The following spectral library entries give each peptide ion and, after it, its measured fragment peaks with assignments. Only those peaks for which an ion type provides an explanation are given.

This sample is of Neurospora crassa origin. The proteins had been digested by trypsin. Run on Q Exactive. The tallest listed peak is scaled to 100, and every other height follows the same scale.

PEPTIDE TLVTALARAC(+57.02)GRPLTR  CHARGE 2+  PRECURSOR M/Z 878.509
175.119 / 10 = y1
187.145 / 71 = a2
197.130 / 6 = b2-H2O
215.140 / 87 = b2
254.151 / 13 = internal-VTA-H2O
272.162 / 5 = internal-VTA
276.168 / 4 = y2
296.197 / 10 = b3-H2O
314.208 / 13 = b3
397.248 / 16 = b4-H2O
415.256 / 6 = b4
468.284 / 11 = b5-H2O
486.295 / 4 = b5
579.318 / 4 = y10^2+
635.856 / 11 = b12^2+
1252.688 / 6 = b12-H2O
1270.704 / 100 = b12
1341.737 / 10 = y12
1442.791 / 14 = y13
Probability: 99%

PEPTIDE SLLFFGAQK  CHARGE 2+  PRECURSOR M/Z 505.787
101.072 / 6 = imm Q
120.081 / 100 = imm F
129.066 / 3 = internal-GA
129.103 / 14 = y1-H2O
130.087 / 4 = y1-NH3
147.113 / 5 = y1
173.129 / 68 = a2
177.103 / 4 = internal-FG-CO
183.114 / 5 = b2-H2O
200.103 / 3 = internal-AQ
201.124 / 47 = b2
205.098 / 6 = internal-FG
233.165 / 8 = internal-LF-CO
257.125 / 2 = internal-GAQ
257.163 / 6 = y2-H2O
258.145 / 9 = y2-NH3
261.161 / 4 = internal-LF
267.149 / 4 = internal-FF-CO
275.172 / 6 = y2
276.136 / 3 = internal-FGA
295.145 / 2 = internal-FF
314.208 / 3 = b3
346.208 / 4 = y3
352.167 / 6 = internal-FFG
403.231 / 11 = y4
404.192 / 3 = internal-FGAQ
423.202 / 2 = internal-FFGA
533.272 / 1 = y5-NH3
550.299 / 15 = y5
697.368 / 12 = y6
810.453 / 8 = y7
Probability: 99%

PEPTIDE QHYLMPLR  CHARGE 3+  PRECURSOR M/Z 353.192
101.071 / 1 = a1
104.054 / 47 = imm M
110.072 / 14 = imm H
112.087 / 2 = imm R-NH3
136.076 / 19 = imm Y
157.108 / 1 = y1-H2O
158.093 / 11 = y1-NH3
175.119 / 70 = y1
183.150 / 19 = internal-PL-CO
193.132 / 13 = y3^2+
211.145 / 9 = internal-PL
248.115 / 22 = b2-H2O
249.099 / 68 = b2-NH3
249.160 / 4 = internal-YL-CO
266.125 / 29 = b2
271.177 / 10 = y2-NH3
277.154 / 2 = internal-YL
288.203 / 20 = y2
301.130 / 5 = internal-HY
367.247 / 7 = y3-H2O
368.229 / 12 = y3-NH3
385.257 / 100 = y3
411.179 / 19 = b3-H2O
412.162 / 37 = b3-NH3
429.189 / 49 = b3
499.267 / 1 = y4-NH3
516.296 / 7 = y4
524.265 / 11 = b4-H2O
542.272 / 5 = b4
Probability: 99%